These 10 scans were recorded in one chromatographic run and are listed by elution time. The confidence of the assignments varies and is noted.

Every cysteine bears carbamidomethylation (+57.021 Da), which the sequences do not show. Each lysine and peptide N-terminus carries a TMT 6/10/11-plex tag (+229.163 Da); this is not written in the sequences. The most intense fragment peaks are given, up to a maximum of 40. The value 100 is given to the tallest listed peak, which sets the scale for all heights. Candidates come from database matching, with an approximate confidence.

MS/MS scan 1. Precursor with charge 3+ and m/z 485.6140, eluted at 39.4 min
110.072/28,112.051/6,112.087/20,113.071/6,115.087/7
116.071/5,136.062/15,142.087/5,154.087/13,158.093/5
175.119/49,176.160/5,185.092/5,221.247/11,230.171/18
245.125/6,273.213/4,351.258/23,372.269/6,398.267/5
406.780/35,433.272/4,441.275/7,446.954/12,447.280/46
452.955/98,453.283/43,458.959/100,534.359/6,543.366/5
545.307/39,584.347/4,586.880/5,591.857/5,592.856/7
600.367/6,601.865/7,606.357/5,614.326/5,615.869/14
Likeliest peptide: KRS(+79.97)PSVSR
Probability correct: 0.60
Alternatives: nothing close
Peaks accounted for: R-NH3 immonium (112.087); y1-NH3 (158.093); y1 (175.119); intact tag (230.171); y2-NH3 (245.125); b2++ (372.269); b3-H3PO4++ (406.780); precursor-H3PO4+++ (452.955); y5 (545.307); y6-H3PO4 (614.326)

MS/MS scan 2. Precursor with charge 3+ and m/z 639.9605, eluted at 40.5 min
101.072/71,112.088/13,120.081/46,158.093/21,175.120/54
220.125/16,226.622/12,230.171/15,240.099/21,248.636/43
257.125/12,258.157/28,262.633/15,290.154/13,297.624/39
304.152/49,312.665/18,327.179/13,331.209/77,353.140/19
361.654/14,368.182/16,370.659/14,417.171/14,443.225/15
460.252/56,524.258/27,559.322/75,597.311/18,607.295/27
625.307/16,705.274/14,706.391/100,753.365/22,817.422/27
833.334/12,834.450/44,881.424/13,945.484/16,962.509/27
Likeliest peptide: unassigned

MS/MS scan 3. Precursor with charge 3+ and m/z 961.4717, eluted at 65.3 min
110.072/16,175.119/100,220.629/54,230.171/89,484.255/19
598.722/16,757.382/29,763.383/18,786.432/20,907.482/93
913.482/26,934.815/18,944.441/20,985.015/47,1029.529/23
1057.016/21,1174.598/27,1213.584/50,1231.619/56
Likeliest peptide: no peptide assigned

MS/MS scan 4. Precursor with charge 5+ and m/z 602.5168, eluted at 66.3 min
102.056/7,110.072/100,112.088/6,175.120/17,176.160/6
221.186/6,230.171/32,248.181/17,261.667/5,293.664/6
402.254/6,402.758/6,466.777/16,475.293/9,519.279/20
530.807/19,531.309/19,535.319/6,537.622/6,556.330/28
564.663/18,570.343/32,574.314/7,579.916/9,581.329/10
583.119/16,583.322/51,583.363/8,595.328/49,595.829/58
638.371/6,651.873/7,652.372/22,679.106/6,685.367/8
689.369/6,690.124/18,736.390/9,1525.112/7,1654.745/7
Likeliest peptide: no reliable match

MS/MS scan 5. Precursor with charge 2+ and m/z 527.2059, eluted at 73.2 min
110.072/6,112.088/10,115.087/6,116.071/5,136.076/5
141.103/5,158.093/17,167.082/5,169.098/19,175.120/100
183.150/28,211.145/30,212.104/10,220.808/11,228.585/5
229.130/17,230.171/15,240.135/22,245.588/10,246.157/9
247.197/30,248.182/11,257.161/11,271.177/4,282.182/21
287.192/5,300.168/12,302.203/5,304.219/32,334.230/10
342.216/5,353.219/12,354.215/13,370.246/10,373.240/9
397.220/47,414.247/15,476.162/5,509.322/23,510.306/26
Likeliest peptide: not identified

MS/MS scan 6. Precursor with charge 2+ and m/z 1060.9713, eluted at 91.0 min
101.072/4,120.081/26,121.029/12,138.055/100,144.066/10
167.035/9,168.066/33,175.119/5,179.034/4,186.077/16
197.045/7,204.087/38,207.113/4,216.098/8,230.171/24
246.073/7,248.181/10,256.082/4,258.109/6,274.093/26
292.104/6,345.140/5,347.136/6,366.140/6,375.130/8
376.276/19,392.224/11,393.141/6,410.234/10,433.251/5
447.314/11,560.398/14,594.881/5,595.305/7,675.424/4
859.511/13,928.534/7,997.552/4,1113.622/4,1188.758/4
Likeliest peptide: unassigned

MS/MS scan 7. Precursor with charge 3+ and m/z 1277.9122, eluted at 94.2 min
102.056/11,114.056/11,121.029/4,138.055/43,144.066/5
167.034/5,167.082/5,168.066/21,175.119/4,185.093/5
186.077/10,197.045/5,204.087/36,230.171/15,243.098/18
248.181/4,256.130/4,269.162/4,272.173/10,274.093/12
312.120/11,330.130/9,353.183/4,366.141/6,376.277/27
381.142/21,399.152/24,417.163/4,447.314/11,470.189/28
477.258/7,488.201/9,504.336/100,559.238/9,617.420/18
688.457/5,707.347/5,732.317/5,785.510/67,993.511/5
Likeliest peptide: unassigned

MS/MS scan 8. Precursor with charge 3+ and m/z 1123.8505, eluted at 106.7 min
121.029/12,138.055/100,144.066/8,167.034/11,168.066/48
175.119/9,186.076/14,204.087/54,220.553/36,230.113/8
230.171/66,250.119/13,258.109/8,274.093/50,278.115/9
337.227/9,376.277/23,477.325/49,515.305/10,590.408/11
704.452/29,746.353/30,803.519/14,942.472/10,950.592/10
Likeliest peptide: no peptide assigned

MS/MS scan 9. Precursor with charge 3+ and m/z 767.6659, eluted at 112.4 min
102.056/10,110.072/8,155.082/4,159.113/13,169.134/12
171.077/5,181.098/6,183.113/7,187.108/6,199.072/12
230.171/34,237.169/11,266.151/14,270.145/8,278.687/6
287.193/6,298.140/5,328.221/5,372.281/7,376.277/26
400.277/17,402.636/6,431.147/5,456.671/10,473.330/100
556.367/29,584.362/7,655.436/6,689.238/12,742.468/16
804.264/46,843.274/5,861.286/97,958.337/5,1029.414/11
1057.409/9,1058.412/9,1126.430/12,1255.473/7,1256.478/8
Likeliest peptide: no confident match

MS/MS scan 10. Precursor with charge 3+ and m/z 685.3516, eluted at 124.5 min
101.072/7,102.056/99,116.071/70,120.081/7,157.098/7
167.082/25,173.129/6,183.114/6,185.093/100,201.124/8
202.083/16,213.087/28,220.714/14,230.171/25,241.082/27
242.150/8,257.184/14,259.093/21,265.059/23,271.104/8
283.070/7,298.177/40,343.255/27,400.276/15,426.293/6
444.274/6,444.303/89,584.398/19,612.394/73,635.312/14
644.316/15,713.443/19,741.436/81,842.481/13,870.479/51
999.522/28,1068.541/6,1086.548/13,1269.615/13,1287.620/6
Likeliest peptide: none found

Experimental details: Source species: Mus musculus. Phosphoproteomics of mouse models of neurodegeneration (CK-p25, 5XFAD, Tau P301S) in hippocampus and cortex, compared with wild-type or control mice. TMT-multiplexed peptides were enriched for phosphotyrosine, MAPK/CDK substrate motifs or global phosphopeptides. The sample: method: TMT labelled, phosphopeptide enrichment, LC-MS/MS. Proteolysis was carried out with trypsin. The experiment used HCD for fragmentation.